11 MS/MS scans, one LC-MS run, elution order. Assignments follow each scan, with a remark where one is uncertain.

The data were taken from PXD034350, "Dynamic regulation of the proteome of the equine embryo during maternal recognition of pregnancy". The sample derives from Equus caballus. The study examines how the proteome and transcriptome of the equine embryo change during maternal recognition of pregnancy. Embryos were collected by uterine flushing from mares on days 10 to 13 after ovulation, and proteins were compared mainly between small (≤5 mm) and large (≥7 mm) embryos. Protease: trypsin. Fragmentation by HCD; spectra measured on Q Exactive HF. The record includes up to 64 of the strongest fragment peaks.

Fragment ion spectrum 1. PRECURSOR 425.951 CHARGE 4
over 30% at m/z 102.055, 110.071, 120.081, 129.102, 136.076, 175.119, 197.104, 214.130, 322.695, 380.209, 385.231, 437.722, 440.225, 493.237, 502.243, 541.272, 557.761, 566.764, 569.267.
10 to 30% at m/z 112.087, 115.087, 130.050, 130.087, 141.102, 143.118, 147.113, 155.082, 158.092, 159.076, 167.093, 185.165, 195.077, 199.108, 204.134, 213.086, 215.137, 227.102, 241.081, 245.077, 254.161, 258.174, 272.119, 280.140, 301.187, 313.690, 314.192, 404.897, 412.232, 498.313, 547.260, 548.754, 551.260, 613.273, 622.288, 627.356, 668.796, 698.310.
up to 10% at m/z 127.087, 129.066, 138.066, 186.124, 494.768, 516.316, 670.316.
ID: GRPEEEEDDELARR
Certainty: 99%
Bonds covered: 9 of 13; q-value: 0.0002; Precursor neutral mass: 1699.775 Da
Peak labels:
  175.119 y1
  258.174 y4 2+
  322.695 y5 2+
  380.209 y6 2+
  437.722 y7 2+
  502.243 y8 2+
  566.764 y9 2+
  214.130 b2
  440.225 b4
  569.267 b5
  698.310 b6
  158.092 y1-NH3
  314.192 y2-NH3
  385.231 y3-NH3
  498.313 y4-NH3
  627.356 y5-NH3
  313.690 y5-H2O 2+
  493.237 y8-H2O 2+
  557.761 y9-H2O 2+
  197.104 b2-NH3
  551.260 b5-H2O
  412.232 a4
  541.272 a5
  670.316 a6
  199.108 int PE-CO
  227.102 int PE
  245.077 int ED
  254.161 int RP
  102.055 immonium E
  112.087 immonium R-NH3

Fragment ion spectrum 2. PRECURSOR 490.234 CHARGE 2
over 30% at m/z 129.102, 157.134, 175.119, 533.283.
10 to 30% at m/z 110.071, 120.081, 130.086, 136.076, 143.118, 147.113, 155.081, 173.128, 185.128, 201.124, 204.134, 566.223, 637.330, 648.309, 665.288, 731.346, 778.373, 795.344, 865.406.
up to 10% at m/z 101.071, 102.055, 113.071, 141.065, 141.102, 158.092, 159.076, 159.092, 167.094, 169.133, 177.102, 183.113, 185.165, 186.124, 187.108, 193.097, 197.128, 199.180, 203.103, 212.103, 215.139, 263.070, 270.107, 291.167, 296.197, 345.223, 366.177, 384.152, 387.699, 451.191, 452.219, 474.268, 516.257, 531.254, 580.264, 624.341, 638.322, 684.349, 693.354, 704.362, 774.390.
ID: AIM(+15.99)DPNFR
Certainty: 95%
Bonds covered: 4 of 7; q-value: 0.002; Precursor neutral mass: 978.453 Da
Peak labels:
  175.119 y1
  533.283 y4
  648.309 y5
  795.344 y6
  185.128 b2
  158.092 y1-NH3
  516.257 y4-NH3
  731.346 y6-CH4SO
  157.134 a2
  120.081 immonium F

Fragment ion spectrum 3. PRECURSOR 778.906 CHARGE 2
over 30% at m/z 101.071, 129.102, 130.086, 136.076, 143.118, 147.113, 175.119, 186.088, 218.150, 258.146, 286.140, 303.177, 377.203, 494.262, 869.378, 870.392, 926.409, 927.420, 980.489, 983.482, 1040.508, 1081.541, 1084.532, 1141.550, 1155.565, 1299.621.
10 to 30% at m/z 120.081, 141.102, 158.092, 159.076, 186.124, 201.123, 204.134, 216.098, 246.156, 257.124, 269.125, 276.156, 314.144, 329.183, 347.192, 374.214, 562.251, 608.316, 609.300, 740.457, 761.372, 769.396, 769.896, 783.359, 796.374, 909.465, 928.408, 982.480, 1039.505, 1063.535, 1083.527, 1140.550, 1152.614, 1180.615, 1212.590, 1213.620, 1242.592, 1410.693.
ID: SYNRFQIATVTEK
Certainty: 99%
Bonds covered: 7 of 12; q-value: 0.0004; Precursor neutral mass: 1555.797 Da
Peak labels:
  147.113 y1
  276.156 y2
  377.203 y3
  796.374 b6
  909.465 b7
  980.489 b8
  1081.541 b9
  1180.615 b10
  1410.693 b12
  129.102 y1-H2O
  130.086 y1-NH3
  258.146 y2-H2O
  1063.535 b9-H2O
  1152.614 a10
  769.896 p-H2O 2+
  101.071 immonium Q
  120.081 immonium F
  136.076 immonium Y

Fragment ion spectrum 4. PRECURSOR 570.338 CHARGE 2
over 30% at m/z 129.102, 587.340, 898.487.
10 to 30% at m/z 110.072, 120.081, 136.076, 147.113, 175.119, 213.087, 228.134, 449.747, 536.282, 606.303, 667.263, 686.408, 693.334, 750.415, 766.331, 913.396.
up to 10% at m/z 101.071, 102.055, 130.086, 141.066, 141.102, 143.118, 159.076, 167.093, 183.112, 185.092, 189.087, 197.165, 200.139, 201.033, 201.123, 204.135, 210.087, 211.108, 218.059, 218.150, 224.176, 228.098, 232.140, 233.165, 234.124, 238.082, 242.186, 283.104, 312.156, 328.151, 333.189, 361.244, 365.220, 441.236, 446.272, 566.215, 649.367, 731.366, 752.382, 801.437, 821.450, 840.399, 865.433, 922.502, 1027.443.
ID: KLPDVPETLK
Certainty: 99%
Bonds covered: 6 of 9; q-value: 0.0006; Precursor neutral mass: 1138.661 Da
Peak labels:
  147.113 y1
  361.244 y3
  587.340 y5
  686.408 y6
  801.437 y7
  898.487 y8
  449.747 y8 2+
  242.186 b2
  129.102 y1-H2O
  130.086 y1-NH3
  441.236 y8-NH3 2+
  224.176 b2-H2O
  312.156 int PDV
  328.151 int PET
  102.055 immonium E
Probable second peptide in the scan: GC(+57.02)TATLGNFAK (2+, m/z 570.28): b2 218.059, y2 218.150, y3 365.220, y5 536.282, y6 649.367, y7 750.415, y8 821.450, y9 922.502

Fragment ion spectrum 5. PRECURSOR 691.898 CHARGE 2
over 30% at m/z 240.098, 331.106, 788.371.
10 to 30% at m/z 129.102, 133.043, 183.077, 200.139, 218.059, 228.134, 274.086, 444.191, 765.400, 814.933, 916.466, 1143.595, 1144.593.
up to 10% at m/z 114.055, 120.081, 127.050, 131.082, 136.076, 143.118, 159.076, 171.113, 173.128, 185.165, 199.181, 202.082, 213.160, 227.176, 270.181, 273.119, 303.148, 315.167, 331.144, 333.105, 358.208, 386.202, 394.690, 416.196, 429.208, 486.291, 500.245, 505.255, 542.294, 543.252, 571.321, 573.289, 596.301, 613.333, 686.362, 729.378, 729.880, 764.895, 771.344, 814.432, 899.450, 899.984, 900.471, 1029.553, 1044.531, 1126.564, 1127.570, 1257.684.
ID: VIASELGNLPELK
Certainty: 60%
Could also be: something unlisted (prob. 40%)
Precursor neutral mass: 1381.781 Da
Peak labels:
  486.291 y4
  213.160 b2
  129.102 y1-H2O
  185.165 a2

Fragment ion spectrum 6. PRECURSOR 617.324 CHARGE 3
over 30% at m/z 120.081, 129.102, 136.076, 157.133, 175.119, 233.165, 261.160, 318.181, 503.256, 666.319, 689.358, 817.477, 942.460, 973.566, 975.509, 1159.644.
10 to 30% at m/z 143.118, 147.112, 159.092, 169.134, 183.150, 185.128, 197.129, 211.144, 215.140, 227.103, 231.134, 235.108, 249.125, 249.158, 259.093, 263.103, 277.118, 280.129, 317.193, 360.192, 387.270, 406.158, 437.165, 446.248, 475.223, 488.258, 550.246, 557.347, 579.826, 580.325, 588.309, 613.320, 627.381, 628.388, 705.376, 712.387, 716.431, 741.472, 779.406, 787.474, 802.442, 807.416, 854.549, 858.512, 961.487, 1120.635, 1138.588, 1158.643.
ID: LAEELGVPVYLYGEAAR
Certainty: 90%
Bonds covered: 9 of 16; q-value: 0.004; Precursor neutral mass: 1848.950 Da
Peak labels:
  175.119 y1
  317.193 y3
  503.256 y5
  666.319 y6
  779.406 y7
  942.460 y8
  1138.588 y10
  185.128 b2
  613.320 b6
  712.387 b7
  157.133 a2
  360.192 int PVY
  136.076 immonium Y
Probable second peptide in the scan: IFGVTTLDIVR (2+, m/z 617.36): b2 261.160, b3 318.181, y3 387.270, y6 716.431, y7 817.477, y9 973.566, y10 1120.635

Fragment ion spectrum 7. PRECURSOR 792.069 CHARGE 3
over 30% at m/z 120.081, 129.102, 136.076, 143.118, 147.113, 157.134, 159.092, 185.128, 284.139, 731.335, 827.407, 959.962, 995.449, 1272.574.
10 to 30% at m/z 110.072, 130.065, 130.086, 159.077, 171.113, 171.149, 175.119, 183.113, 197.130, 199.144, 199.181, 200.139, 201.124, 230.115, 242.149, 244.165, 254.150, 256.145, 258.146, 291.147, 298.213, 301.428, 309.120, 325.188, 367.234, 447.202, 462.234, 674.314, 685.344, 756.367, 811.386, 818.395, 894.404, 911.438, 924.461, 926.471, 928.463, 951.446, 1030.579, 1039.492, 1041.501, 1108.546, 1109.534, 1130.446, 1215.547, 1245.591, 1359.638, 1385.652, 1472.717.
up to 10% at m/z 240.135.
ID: ALLSAPWYLNHITYGPDWEK
Certainty: 99%
Bonds covered: 14 of 19; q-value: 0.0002; Precursor neutral mass: 2373.185 Da
Peak labels:
  147.113 y1
  462.234 y3
  674.314 y5
  731.335 y6
  894.404 y7
  995.449 y8
  1245.591 y10
  1359.638 y11
  1472.717 y12
  818.395 y13 2+
  911.438 y14 2+
  959.962 y15 2+
  185.128 b2
  298.213 b3
  129.102 y1-H2O
  130.086 y1-NH3
  258.146 y2-H2O
  951.446 y15-NH3 2+
  367.234 b4-H2O
  1041.501 b18-NH3 2+
  157.134 a2
  159.077 int SA
  183.113 int LS-H2O
  201.124 int LS
  256.145 int PW-CO
  284.139 int PW
  447.202 int PWY
  811.386 int PWYLNH
  110.072 immonium H
  136.076 immonium Y
  159.092 immonium W

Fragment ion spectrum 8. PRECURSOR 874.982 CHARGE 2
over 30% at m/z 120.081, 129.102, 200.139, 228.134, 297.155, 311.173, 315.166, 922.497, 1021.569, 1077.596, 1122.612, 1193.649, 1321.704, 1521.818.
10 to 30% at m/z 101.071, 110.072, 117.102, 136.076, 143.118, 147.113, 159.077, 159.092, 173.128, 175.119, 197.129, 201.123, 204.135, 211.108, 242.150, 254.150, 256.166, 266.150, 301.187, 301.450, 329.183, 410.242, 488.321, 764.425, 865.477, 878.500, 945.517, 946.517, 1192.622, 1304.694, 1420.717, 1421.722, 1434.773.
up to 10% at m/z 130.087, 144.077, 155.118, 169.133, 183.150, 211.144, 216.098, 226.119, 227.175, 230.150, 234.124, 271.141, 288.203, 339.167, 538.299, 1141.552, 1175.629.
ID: VQSLQATVGTFESILR
Certainty: 99%
Bonds covered: 12 of 15; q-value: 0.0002; Precursor neutral mass: 1747.949 Da
Peak labels:
  175.119 y1
  288.203 y2
  488.321 y4
  764.425 y6
  865.477 y7
  922.497 y8
  1021.569 y9
  1122.612 y10
  1193.649 y11
  1321.704 y12
  1521.818 y14
  228.134 b2
  315.166 b3
  1175.629 y11-H2O
  1304.694 y12-NH3
  211.108 b2-NH3
  297.155 b3-H2O
  410.242 b4-H2O
  538.299 b5-H2O
  200.139 a2
  159.077 int GT
  173.128 int SL-CO
  201.123 int SL
  216.098 int QS
  227.175 int IL
  242.150 int LQ
  311.173 int QSL-H2O
  329.183 int QSL
  101.071 immonium Q
  120.081 immonium F

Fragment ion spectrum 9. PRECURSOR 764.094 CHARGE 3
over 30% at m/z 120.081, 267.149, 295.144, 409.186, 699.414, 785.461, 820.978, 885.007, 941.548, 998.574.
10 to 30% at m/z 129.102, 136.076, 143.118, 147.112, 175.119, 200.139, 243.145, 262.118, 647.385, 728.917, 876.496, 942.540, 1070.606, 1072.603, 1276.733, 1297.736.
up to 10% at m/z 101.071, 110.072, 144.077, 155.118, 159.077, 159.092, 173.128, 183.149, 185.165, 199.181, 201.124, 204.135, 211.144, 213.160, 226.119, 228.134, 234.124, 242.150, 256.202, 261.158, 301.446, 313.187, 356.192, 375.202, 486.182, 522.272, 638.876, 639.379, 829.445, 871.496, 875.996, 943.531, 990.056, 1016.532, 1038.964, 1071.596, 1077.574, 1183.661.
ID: FFNLQALYPLLRDPSLNLR
Certainty: 99%
Bonds covered: 9 of 18; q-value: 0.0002; Precursor neutral mass: 2289.260 Da
Peak labels:
  175.119 y1
  699.414 y6
  647.385 y11 2+
  728.917 y12 2+
  785.461 y13 2+
  820.978 y14 2+
  885.007 y15 2+
  941.548 y16 2+
  998.574 y17 2+
  295.144 b2
  409.186 b3
  522.272 b4
  1276.733 y11-NH3
  638.876 y11-NH3 2+
  875.996 y15-H2O 2+
  876.496 y15-NH3 2+
  990.056 y17-NH3 2+
  267.149 a2
  173.128 int SL-CO
  183.149 int PL-CO
  200.139 int NL-CO
  201.124 int SL
  211.144 int PL
  228.134 int NL
  234.124 int FN-CO
  242.150 int LQ
  262.118 int FN
  313.187 int LQA
  356.192 int NLQ
  375.202 int FNL
  101.071 immonium Q
  120.081 immonium F
  136.076 immonium Y
  639.379 y11-NH3 2+ 13C

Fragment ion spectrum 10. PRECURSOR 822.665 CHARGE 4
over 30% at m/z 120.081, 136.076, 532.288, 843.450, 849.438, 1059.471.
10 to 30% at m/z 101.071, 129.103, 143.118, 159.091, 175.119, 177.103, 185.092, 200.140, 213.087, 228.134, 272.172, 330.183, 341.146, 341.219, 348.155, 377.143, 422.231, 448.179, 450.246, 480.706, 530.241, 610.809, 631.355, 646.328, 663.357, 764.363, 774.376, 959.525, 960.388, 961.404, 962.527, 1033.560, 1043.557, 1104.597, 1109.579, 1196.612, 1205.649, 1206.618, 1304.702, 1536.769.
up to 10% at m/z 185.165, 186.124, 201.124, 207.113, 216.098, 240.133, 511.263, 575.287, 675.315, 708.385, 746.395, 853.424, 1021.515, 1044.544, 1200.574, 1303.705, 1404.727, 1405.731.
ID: (+42.01)-AAYPYRPGPGAGPAAGAALPDQSFLWNVFQR
Certainty: 90%
Bonds covered: 12 of 30; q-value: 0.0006; Precursor neutral mass: 3286.631 Da
Peak labels:
  175.119 y1
  450.246 y3
  663.357 y5
  849.438 y6
  962.527 y7
  1109.579 y8
  1196.612 y9
  1536.769 y12
  1044.544 y19 2+
  185.092 b2
  348.155 b3
  764.363 b6
  1200.574 b12
  532.288 y4-NH3
  646.328 y5-NH3
  213.087 int PD
  216.098 int QS
  240.133 int PAA
  341.146 int PDQ
  101.071 immonium Q
  120.081 immonium F
  136.076 immonium Y
  159.091 immonium W

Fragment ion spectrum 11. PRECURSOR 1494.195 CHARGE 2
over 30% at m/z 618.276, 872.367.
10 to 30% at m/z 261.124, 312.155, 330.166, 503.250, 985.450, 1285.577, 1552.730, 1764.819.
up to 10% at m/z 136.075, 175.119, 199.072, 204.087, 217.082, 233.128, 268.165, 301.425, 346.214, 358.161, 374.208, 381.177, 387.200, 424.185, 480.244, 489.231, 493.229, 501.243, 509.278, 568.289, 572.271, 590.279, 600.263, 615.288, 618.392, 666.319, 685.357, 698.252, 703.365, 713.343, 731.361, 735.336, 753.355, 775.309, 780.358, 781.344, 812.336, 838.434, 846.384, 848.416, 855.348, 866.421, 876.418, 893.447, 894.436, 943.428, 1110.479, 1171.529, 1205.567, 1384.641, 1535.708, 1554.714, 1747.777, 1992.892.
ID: DTLYPYLEDIPDPAVNWIPC(+57.02)NNPDR
Certainty: 99%
Bonds covered: 19 of 24; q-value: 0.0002; Precursor neutral mass: 2986.375 Da
Peak labels:
  175.119 y1
  387.200 y3
  501.243 y4
  615.288 y5
  775.309 y6
  872.367 y7
  985.450 y8
  1171.529 y9
  1285.577 y10
  1384.641 y11
  1552.730 y13
  1764.819 y15
  1992.892 y17
  217.082 b2
  330.166 b3
  493.229 b4
  590.279 b5
  753.355 b6
  866.421 b7
  855.348 y7-NH3
  1535.708 y13-NH3
  1747.777 y15-NH3
  199.072 b2-H2O
  312.155 b3-H2O
  572.271 b5-H2O
  735.336 b6-H2O
  848.416 b7-H2O
  1205.567 b10-H2O
  838.434 a7
  233.128 int YP-CO
  261.124 int YP
  268.165 int PAV
  358.161 int LED
  374.208 int LYP
  381.177 int PDPA
  424.185 int YPY
  480.244 int PDPAV
  503.250 int PYLE
  568.289 int PAVNW
  618.276 int PYLED
  698.252 int PC(+57.02)NNPD
  731.361 int PYLEDI
  136.075 immonium Y